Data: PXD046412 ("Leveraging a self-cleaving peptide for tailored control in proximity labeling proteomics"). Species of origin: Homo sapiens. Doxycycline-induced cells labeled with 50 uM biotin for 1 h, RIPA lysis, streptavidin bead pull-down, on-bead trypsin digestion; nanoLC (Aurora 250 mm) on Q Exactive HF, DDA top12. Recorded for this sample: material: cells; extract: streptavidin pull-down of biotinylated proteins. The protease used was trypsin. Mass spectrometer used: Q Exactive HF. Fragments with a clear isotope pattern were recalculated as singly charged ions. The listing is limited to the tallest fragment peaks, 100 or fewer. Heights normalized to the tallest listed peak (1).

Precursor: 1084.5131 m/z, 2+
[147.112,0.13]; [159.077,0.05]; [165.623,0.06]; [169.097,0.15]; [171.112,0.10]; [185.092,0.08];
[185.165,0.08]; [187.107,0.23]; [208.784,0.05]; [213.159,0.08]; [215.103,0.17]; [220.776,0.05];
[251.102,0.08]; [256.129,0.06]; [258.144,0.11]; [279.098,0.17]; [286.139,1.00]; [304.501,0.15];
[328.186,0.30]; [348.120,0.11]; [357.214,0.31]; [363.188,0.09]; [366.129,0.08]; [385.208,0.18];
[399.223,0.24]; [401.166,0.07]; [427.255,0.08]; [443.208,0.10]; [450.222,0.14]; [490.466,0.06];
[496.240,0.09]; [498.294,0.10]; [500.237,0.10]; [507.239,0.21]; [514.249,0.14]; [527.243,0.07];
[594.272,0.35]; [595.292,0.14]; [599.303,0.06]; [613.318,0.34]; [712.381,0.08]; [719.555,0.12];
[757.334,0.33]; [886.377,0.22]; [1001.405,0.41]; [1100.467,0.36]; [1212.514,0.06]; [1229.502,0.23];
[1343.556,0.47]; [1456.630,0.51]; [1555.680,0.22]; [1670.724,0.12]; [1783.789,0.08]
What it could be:
#1 VADVLDVLNEVDEYSGSSEK (99%)
Precursor error: -2.4 ppm | Share of listed intensity explained: 75% | Bonds covered: 17 of 19 | Protein's organism: Homo sapiens | Order not fixed by the main ion series: V1-A2, S18-E19
Annotated peaks:
b3	286.139
y13	1456.630
y12	1343.556
y9	1001.405
y10	1100.467
y6	594.272
b6	613.318
y7	757.334
a4	357.214
internal DVL	328.186
internal ADVL	399.223
internal DV-CO	187.107
y11	1229.502
y8	886.377
y5	507.239
b4	385.208
internal DV	215.103
y4	450.222
y1	147.112
y15	1670.724
a3	258.144
b2	171.112
b5	498.294
y3	363.188
internal VL-CO	185.165
internal VL	213.159
internal YS	251.102
internal VLDV	427.255
b7	712.381